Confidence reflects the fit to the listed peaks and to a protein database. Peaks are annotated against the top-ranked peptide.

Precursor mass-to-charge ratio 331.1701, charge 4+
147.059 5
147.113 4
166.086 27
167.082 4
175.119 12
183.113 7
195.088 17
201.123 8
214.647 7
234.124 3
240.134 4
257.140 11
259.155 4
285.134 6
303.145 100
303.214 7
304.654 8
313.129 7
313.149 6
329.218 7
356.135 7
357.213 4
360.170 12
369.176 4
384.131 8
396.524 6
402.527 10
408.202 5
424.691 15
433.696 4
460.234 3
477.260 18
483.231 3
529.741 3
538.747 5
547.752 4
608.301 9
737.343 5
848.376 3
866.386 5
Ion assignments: 175.119 -> y1 +R, 303.214 -> y2 +K, 477.260 -> y3 +C[Propionamide], 608.301 -> y4 +M, 304.654 -> y4^2, 737.343 -> y5 +E, 369.176 -> y5^2, 866.386 -> y6 +E, 433.696 -> y6^2, 483.231 -> y7^2 +V, 547.752 -> y8^2 +E, 408.202 -> y9^3 +K, 357.213 -> b3 +VKE, 460.234 -> y3-NH3, 360.170 -> y5-H2O^2, 848.376 -> y6-H2O, 424.691 -> y6-H2O^2, 538.747 -> y8-H2O^2, 329.218 -> a3
Top candidate: VKEVEEMC[Propionamide]KR (confidence 90%)
PTMs: propionamide on C8
Calculated monoisotopic mass: 1320.6530 Da
Precursor error: -1.3 ppm
Bond coverage: 9 of 9
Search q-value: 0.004
Species: Homo sapiens
Order taken from the database: none

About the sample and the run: Sample from Homo sapiens. Sample details: material: purified recombinant MRN complex with ATM and DNA; strain: Expi293F (expression host); treatment: BS3 crosslinking with 80 bp dsDNA, ATP and ATM; extract: in-gel trypsin digest. Cleaved with trypsin. Instrument: Orbitrap Exploris 480. The software merged each recognised isotope cluster into one peak at charge 1.